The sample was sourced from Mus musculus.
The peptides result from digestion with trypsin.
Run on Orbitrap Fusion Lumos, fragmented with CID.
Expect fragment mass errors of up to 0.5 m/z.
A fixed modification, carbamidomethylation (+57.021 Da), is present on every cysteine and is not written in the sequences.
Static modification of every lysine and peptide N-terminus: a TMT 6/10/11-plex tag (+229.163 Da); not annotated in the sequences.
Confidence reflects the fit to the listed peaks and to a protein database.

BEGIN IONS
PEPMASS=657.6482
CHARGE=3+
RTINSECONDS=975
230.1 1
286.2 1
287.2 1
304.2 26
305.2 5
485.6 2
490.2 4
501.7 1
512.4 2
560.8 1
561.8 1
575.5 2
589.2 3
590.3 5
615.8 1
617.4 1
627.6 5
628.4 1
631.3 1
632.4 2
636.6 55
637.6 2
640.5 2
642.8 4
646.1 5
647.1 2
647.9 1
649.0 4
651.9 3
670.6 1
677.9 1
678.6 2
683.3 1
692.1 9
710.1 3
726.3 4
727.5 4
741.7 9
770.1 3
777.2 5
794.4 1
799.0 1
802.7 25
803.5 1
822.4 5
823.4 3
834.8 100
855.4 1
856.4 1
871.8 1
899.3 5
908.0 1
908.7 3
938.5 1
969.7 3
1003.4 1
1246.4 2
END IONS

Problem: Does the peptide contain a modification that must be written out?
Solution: Yes, it has oxidation on M8.

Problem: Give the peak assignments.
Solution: 304.2: y2, 490.2: y4, 589.2: y5, 726.3: y6, 855.4: y7, 822.4: b6, 692.1: b10++, 741.7: b11++, 834.8: b13++, 899.3: b14++, 651.9: precursor-H2O+++, 823.4: b6 isotope

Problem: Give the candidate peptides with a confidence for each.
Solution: PGGAFYFM[+15.9949]EHVADER (99%)

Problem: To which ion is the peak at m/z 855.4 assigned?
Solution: What appears at m/z 855.4 is y7, namely the last 7 residues (EHVADER), charge 1+.

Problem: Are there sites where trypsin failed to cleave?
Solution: No, none.